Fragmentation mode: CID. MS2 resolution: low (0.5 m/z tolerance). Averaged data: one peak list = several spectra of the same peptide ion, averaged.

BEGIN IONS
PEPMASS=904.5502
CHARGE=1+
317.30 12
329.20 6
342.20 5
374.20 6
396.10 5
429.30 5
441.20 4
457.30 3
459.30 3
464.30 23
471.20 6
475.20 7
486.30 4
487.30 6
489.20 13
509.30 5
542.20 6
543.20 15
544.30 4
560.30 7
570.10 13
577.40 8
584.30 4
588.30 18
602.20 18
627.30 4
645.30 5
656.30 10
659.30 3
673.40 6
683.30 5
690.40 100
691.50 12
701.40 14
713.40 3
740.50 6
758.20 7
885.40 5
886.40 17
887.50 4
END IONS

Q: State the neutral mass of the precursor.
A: Using (m/z − 1.00728) × 1, the mass is 903.543 Da.

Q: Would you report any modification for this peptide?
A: Nope.

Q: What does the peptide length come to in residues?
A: It contains 8 residues.

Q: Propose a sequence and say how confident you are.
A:
#1 VDLLFLGK (confident, 99%)

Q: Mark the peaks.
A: 317.30 (y3+) | 464.30 (y4+) | 577.40 (y5+) | 690.40 (y6+) | 588.30 (b5+) | 701.40 (b6+) | 691.50 (y6+ M+1)